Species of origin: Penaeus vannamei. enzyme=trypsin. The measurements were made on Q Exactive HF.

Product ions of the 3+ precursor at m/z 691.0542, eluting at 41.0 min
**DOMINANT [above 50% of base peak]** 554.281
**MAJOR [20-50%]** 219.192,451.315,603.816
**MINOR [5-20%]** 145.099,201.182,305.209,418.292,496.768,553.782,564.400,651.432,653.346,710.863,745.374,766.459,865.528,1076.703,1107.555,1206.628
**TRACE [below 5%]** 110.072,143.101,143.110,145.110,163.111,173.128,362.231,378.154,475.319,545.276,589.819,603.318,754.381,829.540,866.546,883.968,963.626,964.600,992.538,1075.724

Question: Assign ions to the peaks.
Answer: 451.315 -> y1; 496.768 -> b6++; 545.276 -> b7-H2O++; 554.281 -> b7++; 564.400 -> y2; 603.816 -> b8++; 651.432 -> y3; 653.346 -> b9++; 710.863 -> b10++; 745.374 -> b11-H2O++; 754.381 -> b11++; 766.459 -> y4; 865.528 -> y5; 964.600 -> y6; 992.538 -> b6; 1107.555 -> b7; 1206.628 -> b8

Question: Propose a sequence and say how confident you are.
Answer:
- (+304.21)-RSESLDDVVDSIK(+304.21) [0.99]

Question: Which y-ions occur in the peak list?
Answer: y1, y2, y3, y4, y5 and y6.

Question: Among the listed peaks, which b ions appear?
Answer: b6, b7, b8, b9, b10 and b11.